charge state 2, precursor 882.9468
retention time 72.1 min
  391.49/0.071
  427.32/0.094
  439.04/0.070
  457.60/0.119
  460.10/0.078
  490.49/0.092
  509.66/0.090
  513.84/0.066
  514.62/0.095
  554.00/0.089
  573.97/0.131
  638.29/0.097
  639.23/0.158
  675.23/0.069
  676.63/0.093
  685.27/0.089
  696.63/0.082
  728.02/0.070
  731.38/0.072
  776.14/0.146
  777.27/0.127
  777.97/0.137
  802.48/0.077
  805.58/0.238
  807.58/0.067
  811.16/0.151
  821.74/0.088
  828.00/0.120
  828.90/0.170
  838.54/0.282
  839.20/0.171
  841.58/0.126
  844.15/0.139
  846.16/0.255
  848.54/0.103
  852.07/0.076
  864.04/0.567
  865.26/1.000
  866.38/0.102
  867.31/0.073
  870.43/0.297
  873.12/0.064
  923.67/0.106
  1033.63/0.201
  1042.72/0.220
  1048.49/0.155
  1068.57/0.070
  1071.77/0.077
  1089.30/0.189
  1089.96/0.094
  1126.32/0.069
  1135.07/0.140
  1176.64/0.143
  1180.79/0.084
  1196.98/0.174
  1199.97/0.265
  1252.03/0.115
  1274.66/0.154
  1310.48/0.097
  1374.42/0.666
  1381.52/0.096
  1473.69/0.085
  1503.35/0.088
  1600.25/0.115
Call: (fo)-VVDTAAFMLIDAVESR (outside chance, 30%); alternatively other (favoured, 70%)
Fragment ions:
* 513.84 = b5
* 1089.30 = b10
* 1374.42 = b13
* 1503.35 = b14

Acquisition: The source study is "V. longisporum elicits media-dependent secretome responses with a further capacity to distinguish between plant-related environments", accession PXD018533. The sample comes from Verticillium longisporum. Sample details: strain: Vl43; material: culture supernatant (exoproteome); medium: simulated xylem medium; time: 4 days in test medium after 4 days pre-culture. The peptides result from digestion with trypsin. Data were collected with CID fragmentation on LTQ Orbitrap Velos. The fragment scans are low resolution (about ±0.5 m/z).